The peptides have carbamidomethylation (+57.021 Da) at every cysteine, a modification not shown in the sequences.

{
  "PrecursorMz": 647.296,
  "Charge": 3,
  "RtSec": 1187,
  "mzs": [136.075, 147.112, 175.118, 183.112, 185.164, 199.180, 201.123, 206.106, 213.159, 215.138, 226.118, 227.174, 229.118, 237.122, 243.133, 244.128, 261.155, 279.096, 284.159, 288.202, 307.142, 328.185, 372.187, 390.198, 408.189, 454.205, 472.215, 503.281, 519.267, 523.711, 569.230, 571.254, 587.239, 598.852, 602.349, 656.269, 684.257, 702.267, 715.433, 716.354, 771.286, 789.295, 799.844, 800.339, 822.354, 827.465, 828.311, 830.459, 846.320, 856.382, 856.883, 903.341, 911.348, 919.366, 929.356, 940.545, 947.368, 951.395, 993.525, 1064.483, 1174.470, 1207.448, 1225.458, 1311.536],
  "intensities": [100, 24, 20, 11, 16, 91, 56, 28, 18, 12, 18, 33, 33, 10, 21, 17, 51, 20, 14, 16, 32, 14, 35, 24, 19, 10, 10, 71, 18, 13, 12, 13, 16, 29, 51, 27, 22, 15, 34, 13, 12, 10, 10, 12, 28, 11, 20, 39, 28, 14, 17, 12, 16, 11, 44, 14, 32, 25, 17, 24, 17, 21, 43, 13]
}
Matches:
1. EADRN[Deamidated]DSGTYDLVLENK (prob. 99%)
Mods: deamidation on N5 | Elemental formula: C80H126N22O34 | Monoisotopic mass: 1938.8807 Da | Backbone bonds with an ion: 13 of 16 | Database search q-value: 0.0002 | Species: Mus musculus
Explained peaks:
imm(Y): 136.075
y1: 147.112
int(LV-CO): 185.164
int(DL-CO): 201.123
int(LV): 213.159
int(LE-CO): 215.138
int(DL): 229.118
int(LE): 243.133
y2-NH3: 244.128
y2: 261.155
int(YD): 279.096
int(DLV): 328.185
y3-H2O: 372.187
y3: 390.198
b4-H2O: 454.205
b4: 472.215
y4: 503.281
b5-H2O: 569.230
b5: 587.239
y5: 602.349
b6-H2O: 684.257
b6: 702.267
y6: 715.433
b7-H2O: 771.286
b7: 789.295
b8-H2O: 828.311
y7: 830.459
b8: 846.320
b9-H2O: 929.356
b9: 947.368
y8: 993.525
b11-H2O: 1207.448
b11: 1225.458

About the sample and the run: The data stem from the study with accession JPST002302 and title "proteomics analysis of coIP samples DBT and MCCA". Species of origin: Mus musculus. Sample conditions: genotype: wild type; treatment: anti-MCCA antibody pull-down. The protein sample was treated with trypsin for digestion. Spectra from Q Exactive, fragmentation method HCD.